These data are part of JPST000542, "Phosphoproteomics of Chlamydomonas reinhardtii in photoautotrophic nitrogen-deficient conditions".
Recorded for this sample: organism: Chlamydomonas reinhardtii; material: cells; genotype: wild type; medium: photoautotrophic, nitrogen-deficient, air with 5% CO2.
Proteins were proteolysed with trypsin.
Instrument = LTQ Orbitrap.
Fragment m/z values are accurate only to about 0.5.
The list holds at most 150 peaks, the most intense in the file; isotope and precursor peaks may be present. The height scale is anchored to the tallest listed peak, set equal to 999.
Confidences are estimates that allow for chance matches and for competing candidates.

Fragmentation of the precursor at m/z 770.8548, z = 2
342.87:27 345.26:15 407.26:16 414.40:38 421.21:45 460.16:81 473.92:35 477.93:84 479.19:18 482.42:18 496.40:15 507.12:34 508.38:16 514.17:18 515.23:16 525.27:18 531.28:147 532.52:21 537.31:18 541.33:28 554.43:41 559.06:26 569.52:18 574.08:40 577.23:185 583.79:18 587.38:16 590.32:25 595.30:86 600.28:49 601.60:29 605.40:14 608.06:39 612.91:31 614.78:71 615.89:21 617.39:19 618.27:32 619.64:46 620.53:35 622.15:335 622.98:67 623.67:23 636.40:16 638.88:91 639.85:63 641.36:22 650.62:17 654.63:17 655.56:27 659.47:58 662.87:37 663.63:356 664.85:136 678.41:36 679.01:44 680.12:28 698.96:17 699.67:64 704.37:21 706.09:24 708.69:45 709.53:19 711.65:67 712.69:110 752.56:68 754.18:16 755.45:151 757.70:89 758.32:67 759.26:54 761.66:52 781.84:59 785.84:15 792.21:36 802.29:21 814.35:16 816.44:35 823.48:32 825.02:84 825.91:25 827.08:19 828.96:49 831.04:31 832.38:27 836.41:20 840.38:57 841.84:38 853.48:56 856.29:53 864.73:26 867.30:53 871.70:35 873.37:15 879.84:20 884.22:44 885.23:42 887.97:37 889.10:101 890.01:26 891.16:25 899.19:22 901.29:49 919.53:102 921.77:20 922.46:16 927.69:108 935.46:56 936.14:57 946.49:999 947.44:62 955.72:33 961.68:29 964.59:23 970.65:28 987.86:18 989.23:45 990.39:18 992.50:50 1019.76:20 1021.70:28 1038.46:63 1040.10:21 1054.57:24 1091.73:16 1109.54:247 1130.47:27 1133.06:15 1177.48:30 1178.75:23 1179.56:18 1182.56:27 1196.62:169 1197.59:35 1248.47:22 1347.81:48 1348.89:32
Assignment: SSAVSYPQVPNS[Phospho]PK - 99%
Modifications: phosphorylation on S12; Theoretical neutral mass: 1539.6970 Da; Precursor mass error: -1.3 ppm; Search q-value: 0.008; Neutral mass: 1539.695 Da; Order not shown by the fragments: S1-V4, P7-V9, P10-K14
Peak annotations: 622.15 is y5, 946.49 is y8, 1109.54 is y9, 1196.62 is y10, 595.30 is b6, 919.53 is b9, 704.37 is y6-17, 832.38 is y7-17, 577.23 is b6-18, 622.98 is y5+i, 947.44 is y8+i